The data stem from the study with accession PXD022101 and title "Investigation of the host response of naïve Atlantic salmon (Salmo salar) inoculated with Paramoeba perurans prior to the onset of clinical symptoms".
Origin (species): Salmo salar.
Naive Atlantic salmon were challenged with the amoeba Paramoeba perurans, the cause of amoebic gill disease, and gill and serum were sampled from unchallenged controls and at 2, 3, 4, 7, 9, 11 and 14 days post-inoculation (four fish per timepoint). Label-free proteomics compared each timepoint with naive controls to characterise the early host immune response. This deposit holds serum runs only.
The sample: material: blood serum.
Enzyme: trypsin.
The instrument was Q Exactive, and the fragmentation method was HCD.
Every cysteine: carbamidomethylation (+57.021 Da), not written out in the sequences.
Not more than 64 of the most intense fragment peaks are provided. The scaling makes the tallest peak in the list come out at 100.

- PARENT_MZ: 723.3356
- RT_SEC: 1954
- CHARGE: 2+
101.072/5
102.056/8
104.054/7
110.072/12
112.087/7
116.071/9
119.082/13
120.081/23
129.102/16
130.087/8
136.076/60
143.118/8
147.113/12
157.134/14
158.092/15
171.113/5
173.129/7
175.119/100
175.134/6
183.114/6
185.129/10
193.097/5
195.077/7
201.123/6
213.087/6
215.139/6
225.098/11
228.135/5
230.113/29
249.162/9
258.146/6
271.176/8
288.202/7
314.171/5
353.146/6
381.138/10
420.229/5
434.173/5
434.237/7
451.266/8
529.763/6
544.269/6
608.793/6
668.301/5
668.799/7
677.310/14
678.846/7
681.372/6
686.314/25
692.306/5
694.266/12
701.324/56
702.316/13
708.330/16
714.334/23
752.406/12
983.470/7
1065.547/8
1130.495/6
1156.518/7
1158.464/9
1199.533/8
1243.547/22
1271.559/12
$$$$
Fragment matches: [(175.119, "y1"), (288.202, "y2"), (451.266, "y3"), (681.372, "y5"), (752.406, "y6"), (1065.547, "y9"), (608.793, "y10++"), (230.113, "b2"), (381.138, "b3"), (694.266, "b6"), (1158.464, "b10"), (1271.559, "b11"), (158.092, "y1-NH3"), (271.176, "y2-NH3"), (434.237, "y3-NH3"), (1199.533, "y10-NH3"), (213.087, "b2-NH3"), (353.146, "a3"), (714.334, "precursor-H2O++"), (101.072, "Imm-Q"), (102.056, "Imm-E"), (104.054, "Imm-M"), (112.087, "Imm-R-NH3"), (136.076, "Imm-Y")]
Ranking: {"TQESPEAMVYLR with a sodium ion in place of a proton (+21.982 Da) (unlocalised)": "90%"}
Observed mass: 1444.657 Da